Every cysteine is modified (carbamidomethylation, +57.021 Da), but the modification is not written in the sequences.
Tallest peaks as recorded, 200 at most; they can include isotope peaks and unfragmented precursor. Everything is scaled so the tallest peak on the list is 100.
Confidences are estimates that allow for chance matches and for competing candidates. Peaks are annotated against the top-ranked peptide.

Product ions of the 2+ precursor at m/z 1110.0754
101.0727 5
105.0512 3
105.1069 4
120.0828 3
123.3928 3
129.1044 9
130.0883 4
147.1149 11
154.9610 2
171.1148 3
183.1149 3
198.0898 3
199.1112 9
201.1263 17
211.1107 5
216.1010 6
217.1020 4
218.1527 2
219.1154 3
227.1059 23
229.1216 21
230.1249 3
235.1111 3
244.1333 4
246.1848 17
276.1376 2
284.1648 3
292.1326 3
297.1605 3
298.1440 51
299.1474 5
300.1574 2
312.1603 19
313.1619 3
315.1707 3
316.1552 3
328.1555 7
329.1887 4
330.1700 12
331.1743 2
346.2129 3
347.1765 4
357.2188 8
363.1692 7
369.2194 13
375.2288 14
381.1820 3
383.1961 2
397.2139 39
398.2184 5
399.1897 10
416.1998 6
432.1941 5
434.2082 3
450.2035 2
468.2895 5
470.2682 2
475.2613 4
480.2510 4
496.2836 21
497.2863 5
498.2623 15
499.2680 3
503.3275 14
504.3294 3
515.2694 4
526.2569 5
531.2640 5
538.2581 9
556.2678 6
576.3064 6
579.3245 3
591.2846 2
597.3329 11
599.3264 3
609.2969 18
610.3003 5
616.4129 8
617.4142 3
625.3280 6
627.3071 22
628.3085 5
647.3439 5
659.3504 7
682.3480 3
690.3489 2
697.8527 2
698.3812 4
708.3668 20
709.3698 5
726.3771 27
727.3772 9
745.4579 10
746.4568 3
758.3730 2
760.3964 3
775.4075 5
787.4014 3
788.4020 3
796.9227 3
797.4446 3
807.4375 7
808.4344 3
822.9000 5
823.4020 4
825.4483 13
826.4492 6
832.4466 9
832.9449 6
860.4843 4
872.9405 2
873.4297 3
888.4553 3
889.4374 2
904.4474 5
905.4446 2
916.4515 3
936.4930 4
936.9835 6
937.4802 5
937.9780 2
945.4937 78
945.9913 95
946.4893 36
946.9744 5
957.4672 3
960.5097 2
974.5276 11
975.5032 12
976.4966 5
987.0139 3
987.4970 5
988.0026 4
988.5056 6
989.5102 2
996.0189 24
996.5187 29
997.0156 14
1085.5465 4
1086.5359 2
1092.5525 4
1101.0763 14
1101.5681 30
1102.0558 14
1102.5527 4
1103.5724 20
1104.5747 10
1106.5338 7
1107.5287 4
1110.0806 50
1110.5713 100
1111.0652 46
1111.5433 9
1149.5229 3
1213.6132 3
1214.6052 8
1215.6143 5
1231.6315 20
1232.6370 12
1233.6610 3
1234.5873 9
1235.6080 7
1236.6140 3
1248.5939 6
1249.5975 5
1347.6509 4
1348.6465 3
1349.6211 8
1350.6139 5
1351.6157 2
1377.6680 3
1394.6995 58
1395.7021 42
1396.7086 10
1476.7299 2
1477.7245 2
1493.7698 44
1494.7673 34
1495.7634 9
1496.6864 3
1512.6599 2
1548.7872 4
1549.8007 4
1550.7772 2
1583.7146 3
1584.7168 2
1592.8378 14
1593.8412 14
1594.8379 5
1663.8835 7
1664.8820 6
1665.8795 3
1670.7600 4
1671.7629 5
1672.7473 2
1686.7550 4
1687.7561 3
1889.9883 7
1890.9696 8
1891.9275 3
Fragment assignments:
y1	147.1149
y2	246.1848
y3	375.2288
y4	503.3275
y5	616.4129
y6	745.4579
y7	860.4843
y8	974.5276
y9	1103.5724
y10	1231.6315
y11	1394.6995
y11++	697.8527
y12	1493.7698
y13	1592.8378
y13++	796.9227
y14	1663.8835
y14++	832.4466
y16	1889.9883
y16++	945.4937
y17++	996.0189
b2	229.1216
b3	330.1700
b5	556.2678
b6	627.3071
b7	726.3771
b8	825.4483
b9	988.5056
y1-H2O	129.1044
y1-NH3	130.0883
y3-H2O	357.2188
y9-NH3	1086.5359
y10-H2O	1213.6132
y10-NH3	1214.6052
y11-NH3	1377.6680
y12-NH3	1476.7299
y15-NH3++	888.4553
y16-H2O++	936.4930
y16-NH3++	936.9835
y17-H2O++	987.0139
y17-NH3++	987.4970
b2-H2O	211.1107
b3-H2O	312.1603
b5-H2O	538.2581
b6-H2O	609.2969
b7-H2O	708.3668
b8-H2O	807.4375
a2	201.1263
a7	698.3812
parent-H2O++	1101.0763
parent-NH3++	1101.5681
parent++	1110.0806
int(AV)	171.1148
int(TP)	199.1112
int(PE)	227.1059
int(YQ)	292.1326
int(PEA)	298.1440
int(EAV)	300.1574
int(TPE)	328.1555
int(PEAV)	397.2139
int(TPEA)	399.1897
int(PEAVV)	496.2836
int(PEAVVY)	659.3504
imm(Q)	101.0727
b2 13C	230.1249
int(PEA) 13C	299.1474
b3-H2O 13C	313.1619
b3 13C	331.1743
int(PEAV) 13C	398.2184
int(PEAVV) 13C	497.2863
y4 13C	504.3294
b6-H2O 13C	610.3003
y5 13C	617.4142
b6 13C	628.3085
b7-H2O 13C	709.3698
b7 13C	727.3772
y6 13C	746.4568
b8-H2O 13C	808.4344
b8 13C	826.4492
y14++ 13C	832.9449
y16-NH3++ 13C	937.4802
y16-NH3++ 13C2	937.9780
y16++ 13C	945.9913
y16++ 13C2	946.4893
y17-NH3++ 13C	988.0026
b9 13C	989.5102
y17++ 13C	996.5187
y17++ 13C2	997.0156
y9 13C	1104.5747
y10-NH3 13C	1215.6143
y10 13C	1232.6370
y11 13C	1395.7021
y11 13C2	1396.7086
y12-NH3 13C	1477.7245
y12 13C	1494.7673
y12 13C2	1495.7634
y13 13C	1593.8412
y13 13C2	1594.8379
y14 13C	1664.8820
y14 13C2	1665.8795
Putative IDs:
  EVTPEAVVYQENDELKEVK: very high, 99%
PTMs: none
Molecular formula: C97H155N23O36
Error: +16.1 ppm
Matched intensity: 70%
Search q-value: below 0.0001
Observed mass: 2218.136 Da

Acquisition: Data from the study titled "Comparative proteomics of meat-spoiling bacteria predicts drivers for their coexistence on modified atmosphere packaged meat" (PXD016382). Sample conditions: material: bacterial cells; medium: meat simulation medium; time: exponential growth phase. Cleaved with trypsin. The instrument in this experiment was Q Exactive HF-X; ions were fragmented by HCD.